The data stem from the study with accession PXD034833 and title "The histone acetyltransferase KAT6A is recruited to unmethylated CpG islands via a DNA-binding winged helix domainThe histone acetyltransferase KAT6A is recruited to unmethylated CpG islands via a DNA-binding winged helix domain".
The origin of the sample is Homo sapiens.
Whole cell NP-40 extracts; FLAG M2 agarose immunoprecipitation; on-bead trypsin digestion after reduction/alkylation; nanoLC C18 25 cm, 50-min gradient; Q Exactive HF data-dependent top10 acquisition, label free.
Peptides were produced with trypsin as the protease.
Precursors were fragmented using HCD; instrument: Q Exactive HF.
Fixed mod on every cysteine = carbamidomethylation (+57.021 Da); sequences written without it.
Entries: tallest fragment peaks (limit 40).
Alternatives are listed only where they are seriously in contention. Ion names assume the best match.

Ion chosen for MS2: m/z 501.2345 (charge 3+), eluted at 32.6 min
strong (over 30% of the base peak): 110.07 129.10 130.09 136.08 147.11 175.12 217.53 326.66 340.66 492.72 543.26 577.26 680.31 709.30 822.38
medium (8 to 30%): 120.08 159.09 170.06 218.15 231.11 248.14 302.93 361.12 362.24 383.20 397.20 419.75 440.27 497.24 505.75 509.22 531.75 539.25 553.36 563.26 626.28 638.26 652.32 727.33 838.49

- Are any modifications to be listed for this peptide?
  Modifications to report: none.

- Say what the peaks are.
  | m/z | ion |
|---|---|
| 147.11 | y1 |
| 218.15 | y2 |
| 509.22 | y4 |
| 638.26 | y5 |
| 709.30 | y6 |
| 822.38 | y7 |
| 543.26 | b4 |
| 680.31 | b5 |
| 340.66 | b5^2 |
| 397.20 | b6^2 |
| 497.24 | b8^2 |
| 577.26 | b9^2 |
| 129.10 | y1-H2O |
| 130.09 | y1-NH3 |
| 652.32 | a5 |
| 361.12 | int AEC |
| 110.07 | Imm-H |

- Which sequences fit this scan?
  EREQHIAECMAK (high)

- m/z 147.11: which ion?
  Identity of m/z 147.11: y1 - the last residue (K), charge 1+.

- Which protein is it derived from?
  Large ribosomal subunit protein mL64 (GADD45GIP1, Q8TAE8), residues 116 to 127.

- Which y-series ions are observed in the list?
  y1, y2, y4, y5, y6 and y7.

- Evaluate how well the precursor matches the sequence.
  Expected m/z 501.2344; deviation +0.2 ppm.